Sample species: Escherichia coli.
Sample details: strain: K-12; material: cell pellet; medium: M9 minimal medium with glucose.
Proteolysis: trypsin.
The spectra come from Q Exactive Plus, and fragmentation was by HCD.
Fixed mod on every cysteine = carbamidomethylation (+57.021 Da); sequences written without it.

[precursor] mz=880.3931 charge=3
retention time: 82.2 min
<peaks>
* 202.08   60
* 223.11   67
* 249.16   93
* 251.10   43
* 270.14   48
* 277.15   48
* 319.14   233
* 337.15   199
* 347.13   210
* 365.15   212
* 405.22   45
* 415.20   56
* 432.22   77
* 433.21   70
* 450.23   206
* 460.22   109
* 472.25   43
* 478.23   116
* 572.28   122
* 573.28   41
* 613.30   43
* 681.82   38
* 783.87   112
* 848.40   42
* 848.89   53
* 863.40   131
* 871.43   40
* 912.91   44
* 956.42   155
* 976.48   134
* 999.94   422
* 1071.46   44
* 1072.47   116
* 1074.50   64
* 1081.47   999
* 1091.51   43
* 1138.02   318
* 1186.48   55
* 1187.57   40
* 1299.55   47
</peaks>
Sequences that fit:
- GGSYIYSSEEGFRDDIGSFPNGER (confidence 0.99)
PTMs: none
Molecular formula: C114H163N31O42
Mass error: +0.1 ppm
Backbone bonds with an ion: 12 of 23
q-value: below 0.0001
Stretches of unproven order: G1-S3, G11-F12, R13-D14, G17-F19, P20-R24
Ion assignments: 572.28 -> y5; 863.40 -> y8; 976.48 -> y9; 1091.51 -> y10; 681.82 -> y12++; 783.87 -> y14++; 912.91 -> y16++; 956.42 -> y17++; 999.94 -> y18++; 1081.47 -> y19++; 1138.02 -> y20++; 202.08 -> b3; 365.15 -> b4; 478.23 -> b5; 1072.47 -> y19-H2O++; 347.13 -> b4-H2O; 460.22 -> b5-H2O; 337.15 -> a4; 450.23 -> a5; 223.11 -> int(SY-CO); 249.16 -> int(YI-CO); 251.10 -> int(SY); 277.15 -> int(YI); 405.22 -> int(IGSF)